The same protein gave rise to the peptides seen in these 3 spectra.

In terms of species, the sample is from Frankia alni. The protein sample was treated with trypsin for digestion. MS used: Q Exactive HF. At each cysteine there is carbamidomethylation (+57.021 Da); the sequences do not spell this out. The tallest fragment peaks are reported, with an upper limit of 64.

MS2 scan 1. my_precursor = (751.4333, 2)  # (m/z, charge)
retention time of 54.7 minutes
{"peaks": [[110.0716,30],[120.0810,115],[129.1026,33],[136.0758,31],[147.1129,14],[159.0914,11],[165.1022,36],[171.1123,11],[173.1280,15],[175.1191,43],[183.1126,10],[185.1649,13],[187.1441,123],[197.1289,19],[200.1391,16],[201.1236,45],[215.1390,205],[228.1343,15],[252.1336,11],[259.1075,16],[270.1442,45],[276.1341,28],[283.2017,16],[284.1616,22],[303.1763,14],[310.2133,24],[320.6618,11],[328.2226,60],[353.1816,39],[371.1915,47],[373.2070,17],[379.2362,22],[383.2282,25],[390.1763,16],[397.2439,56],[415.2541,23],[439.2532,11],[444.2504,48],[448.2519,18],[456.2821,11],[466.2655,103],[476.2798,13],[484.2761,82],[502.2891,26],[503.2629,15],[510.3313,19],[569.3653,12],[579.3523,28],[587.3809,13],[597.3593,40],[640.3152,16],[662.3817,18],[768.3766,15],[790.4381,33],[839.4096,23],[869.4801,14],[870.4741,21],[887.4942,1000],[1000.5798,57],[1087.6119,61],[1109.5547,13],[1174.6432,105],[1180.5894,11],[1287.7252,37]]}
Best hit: TLLSSIPGASVTSIR, probability 99%
Fragment assignments: 173.13 int(LS-CO); 175.12 y1; 183.11 int(LS-H2O); 187.14 a2; 197.13 b2-H2O; 201.12 int(LS); 215.14 b2; 310.21 b3-H2O; 328.22 b3; 397.24 b4-H2O; 415.25 b4; 444.25 y9 2+; 476.28 y4; 484.28 b5-H2O; 502.29 b5; 597.36 b6-H2O; 662.38 y6; 790.44 y8; 869.48 y9-H2O; 870.47 y9-NH3; 887.49 y9; 1000.58 y10; 1087.61 y11; 1174.64 y12; 1287.73 y13

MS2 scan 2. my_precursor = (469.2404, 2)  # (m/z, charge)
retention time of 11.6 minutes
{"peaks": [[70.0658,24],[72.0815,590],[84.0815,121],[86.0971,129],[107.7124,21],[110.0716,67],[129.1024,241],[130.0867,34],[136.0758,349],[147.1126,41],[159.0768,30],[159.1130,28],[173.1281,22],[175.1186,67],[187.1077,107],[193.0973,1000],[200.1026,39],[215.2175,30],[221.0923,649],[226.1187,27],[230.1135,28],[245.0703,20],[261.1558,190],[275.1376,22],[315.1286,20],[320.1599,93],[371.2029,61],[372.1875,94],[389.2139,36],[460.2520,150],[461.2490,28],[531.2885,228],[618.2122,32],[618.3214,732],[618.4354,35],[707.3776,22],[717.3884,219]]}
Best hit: GYVSAAQNK, probability 99%
Fragment assignments: 72.08 Imm-V; 84.08 Imm-K-NH3; 129.10 y1-H2O; 130.09 y1-NH3; 136.08 Imm-Y; 147.11 y1; 159.08 int(SA); 159.11 int(VS-CO); 187.11 int(VS); 193.10 a2; 200.10 int(AQ); 221.09 b2; 230.11 int(SAA); 261.16 y2; 320.16 b3; 371.20 y3-H2O; 372.19 y3-NH3; 389.21 y3; 460.25 y4; 531.29 y5; 618.32 y6; 717.39 y7

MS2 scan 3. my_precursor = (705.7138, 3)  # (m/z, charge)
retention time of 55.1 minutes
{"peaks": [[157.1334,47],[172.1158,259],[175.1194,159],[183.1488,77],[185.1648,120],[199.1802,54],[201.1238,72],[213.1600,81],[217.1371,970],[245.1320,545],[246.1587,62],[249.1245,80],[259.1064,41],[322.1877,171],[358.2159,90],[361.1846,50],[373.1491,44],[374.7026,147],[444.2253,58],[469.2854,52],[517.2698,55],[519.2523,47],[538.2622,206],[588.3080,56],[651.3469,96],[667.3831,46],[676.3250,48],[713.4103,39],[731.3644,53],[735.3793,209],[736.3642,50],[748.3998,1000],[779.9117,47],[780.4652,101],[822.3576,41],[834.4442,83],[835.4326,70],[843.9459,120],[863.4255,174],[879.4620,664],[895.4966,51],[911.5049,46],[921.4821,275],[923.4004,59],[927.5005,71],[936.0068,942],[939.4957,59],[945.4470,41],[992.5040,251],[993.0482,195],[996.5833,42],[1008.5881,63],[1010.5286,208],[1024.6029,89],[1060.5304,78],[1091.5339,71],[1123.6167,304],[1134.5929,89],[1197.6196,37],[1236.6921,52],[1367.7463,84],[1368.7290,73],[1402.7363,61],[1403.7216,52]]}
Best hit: MLIAQRPTLVEDPISEFR, probability 99%
Fragment assignments: 175.12 y1; 185.16 int(LV-CO); 201.12 int(IS); 213.16 int(LV); 217.14 a2; 245.13 b2; 322.19 y2; 358.22 b3; 374.70 y6 2+; 469.29 int(IAQR); 538.26 y4; 651.35 y5; 713.41 b6; 731.36 y6-NH3; 748.40 y6; 779.91 y13 2+; 835.43 y14-NH3 2+; 843.95 y14 2+; 863.43 y7; 879.46 y15 2+; 911.50 b8; 927.50 y16-NH3 2+; 936.01 y16 2+; 1024.60 b9; 1091.53 y9; 1367.75 b12; 1402.74 y12

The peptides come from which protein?
DNA-directed RNA polymerase subunit alpha (rpoA, Q0RRP3).

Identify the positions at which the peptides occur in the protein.
MLIAQRPTLVEDPISEFR (1-18), TLLSSIPGASVTSIR (41-55), GYVSAAQNK (145-153).

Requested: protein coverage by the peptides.
42 of 349 residues covered (12%).